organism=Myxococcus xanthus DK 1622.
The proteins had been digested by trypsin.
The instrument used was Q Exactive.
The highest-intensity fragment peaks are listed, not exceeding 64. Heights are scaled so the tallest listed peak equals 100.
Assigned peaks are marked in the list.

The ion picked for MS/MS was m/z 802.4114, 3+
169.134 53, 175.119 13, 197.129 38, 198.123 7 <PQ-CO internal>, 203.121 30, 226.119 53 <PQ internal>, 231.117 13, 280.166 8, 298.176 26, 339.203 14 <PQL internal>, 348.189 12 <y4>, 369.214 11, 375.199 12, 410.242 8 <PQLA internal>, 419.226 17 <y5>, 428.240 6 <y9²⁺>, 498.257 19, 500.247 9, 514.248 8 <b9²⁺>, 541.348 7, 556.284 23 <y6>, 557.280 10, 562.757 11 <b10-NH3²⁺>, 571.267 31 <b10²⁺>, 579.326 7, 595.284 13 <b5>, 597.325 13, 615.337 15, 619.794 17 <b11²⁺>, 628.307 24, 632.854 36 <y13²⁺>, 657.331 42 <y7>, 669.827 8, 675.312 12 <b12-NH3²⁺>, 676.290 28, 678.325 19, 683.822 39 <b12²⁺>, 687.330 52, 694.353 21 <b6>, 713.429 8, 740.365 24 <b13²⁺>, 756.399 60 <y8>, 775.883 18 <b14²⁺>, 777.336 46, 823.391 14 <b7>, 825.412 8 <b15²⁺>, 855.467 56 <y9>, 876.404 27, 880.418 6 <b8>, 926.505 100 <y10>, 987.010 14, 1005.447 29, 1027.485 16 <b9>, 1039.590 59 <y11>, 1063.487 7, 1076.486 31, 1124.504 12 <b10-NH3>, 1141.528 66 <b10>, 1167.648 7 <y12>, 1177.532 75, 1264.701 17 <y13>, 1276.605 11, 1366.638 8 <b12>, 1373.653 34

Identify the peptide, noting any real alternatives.
- KEAEHVEGFNPQLAVVTHAGGSK | near certain, 99%
Probable co-eluting peptide: MVPVTAEVTGEDAER, 2+, precursor 802.39. Ions: 175.12: y1 | 231.12: b2 | 375.20: y3 | 676.29: y6 | 777.34: y7 | 876.40: y8 | 1005.45: y9 | 1076.49: y10 | 1177.53: y11 | 1276.61: y12 | 1373.65: y13